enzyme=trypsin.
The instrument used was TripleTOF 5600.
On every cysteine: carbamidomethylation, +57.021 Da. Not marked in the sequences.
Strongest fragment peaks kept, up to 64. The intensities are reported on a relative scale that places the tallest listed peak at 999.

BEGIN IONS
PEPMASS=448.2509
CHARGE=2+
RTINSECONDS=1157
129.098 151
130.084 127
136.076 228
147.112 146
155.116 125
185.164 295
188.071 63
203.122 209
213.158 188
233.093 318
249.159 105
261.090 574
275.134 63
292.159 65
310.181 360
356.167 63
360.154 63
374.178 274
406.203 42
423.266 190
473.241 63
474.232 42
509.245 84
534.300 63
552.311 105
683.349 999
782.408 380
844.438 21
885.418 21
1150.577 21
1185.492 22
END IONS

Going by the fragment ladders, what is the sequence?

Precursor: m/z 448.2509; charge: 2+; neutral mass: 894.487 Da.

y ions, from the C-terminus, starting at water plus a proton (19.018):
y1 147.112: +128.094 = K
y2 310.181: +163.069 = Y
y3 423.266: +113.085 = L/I
y4 552.311: +129.045 = E
y5 683.349: +131.038 = M
y6 782.408: +99.059 = V
Mass difference, last y ion to MH+: 113.09 = L/I

b ions read from the N-terminal end; the starting point is a proton (1.007):
b2 213.158: +212.151 = maybe L/I + V; order not shown
b4 473.241: +260.083 = maybe E + M; order not shown
MH+ minus water minus the last b ion: 404.24 = residues not identified by this step

The matching sequence is IVMELYK, which has a calculated mass of 894.488 Da. The mass differences alone cannot distinguish L from I.

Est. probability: 99%
Peaks accounted for: y1 at 147.11, y2 at 310.18, y3 at 423.27, y4 at 552.31, y5 at 683.35, y6 at 782.41, b2 at 213.16, b4 at 473.24, y1-NH3 at 130.08, y4-H2O at 534.30, a2 at 185.16, ME internal at 261.09, MEL-H2O internal at 356.17, MEL internal at 374.18, imm Y at 136.08